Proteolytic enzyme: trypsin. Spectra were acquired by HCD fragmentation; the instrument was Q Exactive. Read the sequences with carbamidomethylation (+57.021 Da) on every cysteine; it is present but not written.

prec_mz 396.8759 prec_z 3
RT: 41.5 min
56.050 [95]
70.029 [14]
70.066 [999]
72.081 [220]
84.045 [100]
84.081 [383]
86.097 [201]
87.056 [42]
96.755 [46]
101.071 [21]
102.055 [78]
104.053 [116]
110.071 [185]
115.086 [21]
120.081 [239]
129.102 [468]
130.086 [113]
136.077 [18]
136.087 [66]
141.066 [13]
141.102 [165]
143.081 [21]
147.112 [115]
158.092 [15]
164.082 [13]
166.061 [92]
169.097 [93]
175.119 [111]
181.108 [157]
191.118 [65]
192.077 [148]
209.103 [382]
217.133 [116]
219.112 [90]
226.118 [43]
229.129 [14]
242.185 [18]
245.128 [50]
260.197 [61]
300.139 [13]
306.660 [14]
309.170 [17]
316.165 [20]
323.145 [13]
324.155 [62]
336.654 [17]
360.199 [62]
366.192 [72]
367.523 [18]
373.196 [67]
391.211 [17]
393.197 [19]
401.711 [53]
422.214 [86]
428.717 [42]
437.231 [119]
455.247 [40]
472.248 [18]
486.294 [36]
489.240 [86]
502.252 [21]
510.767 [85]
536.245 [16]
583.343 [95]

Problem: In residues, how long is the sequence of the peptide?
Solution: A total of 11 residues.

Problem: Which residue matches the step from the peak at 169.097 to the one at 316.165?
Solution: The residue matching the gap of 147.068 is phenylalanine (F), residue mass 147.068.

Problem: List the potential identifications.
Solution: APFAANKENAR (firm)

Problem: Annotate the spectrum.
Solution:
* 70.066 = Imm-P
* 84.045 = Imm-E-H2O
* 84.081 = Imm-K-NH3
* 87.056 = Imm-N
* 102.055 = Imm-E
* 120.081 = Imm-F
* 141.102 = a2
* 158.092 = y1-NH3
* 169.097 = b2
* 175.119 = y1
* 229.129 = y2-NH3
* 309.170 = y5 2+
* 316.165 = b3
* 360.199 = y3
* 366.192 = y6 2+
* 373.196 = y10 3+
* 393.197 = y7-NH3 2+
* 401.711 = y7 2+
* 428.717 = y8-NH3 2+
* 437.231 = y8 2+
* 489.240 = y4
* 502.252 = y9-NH3 2+
* 510.767 = y9 2+